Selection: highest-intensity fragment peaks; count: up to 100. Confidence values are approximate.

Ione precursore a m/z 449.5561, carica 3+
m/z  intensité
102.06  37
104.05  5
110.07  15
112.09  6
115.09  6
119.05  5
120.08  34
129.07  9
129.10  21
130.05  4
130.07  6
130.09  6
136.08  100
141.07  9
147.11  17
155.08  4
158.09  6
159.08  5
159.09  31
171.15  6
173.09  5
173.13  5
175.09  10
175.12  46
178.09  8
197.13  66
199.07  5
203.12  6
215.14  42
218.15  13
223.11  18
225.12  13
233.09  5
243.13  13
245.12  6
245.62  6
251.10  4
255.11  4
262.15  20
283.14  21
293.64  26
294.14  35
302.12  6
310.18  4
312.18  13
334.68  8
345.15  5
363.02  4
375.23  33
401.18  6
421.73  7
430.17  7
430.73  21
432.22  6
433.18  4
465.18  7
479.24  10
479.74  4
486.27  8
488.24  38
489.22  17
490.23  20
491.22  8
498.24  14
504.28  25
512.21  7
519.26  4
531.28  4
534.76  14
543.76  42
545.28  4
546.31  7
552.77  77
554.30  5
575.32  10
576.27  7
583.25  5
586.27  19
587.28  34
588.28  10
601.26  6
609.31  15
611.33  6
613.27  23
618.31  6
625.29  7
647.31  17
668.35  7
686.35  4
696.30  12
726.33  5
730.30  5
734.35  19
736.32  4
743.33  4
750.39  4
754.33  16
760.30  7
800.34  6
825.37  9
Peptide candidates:
1. ELEDREAELSR, very high
PTMs: none; Molecular formula: C54H91N17O23; Mass error: -0.7 ppm; Intensity explained: 37%; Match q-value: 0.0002; Protein: MICOS complex subunit Mic25 (Chchd6, Q91VN4); Residues: 178-188
Peak annotations:
* 102.06 = a1
* 112.09 = immonium R-17
* 158.09 = y1-17
* 175.12 = y1
* 215.14 = a2
* 225.12 = b2-18
* 243.13 = b2
* 245.12 = y2-17
* 262.15 = y2
* 375.23 = y3
* 401.18 = internal-EDR
* 421.73 = y7-18(2+)
* 430.73 = y7(2+)
* 479.24 = y8-18(2+)
* 479.74 = y8-17(2+)
* 486.27 = y4-18
* 488.24 = y8(2+)
* 504.28 = y4
* 543.76 = y9-18(2+)
* 552.77 = y9(2+)
* 575.32 = y5
* 609.31 = y10(2+)
* 625.29 = b5-18
* 686.35 = y6-18
* 754.33 = b6-18
* 825.37 = b7-18

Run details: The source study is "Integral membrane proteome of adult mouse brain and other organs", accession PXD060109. The sample material stems from Mus musculus. Sample conditions: genotype: wild type; material: kidney; extract: integral membrane fraction (carbonate-extracted); time: adult. The sample was digested using trypsin.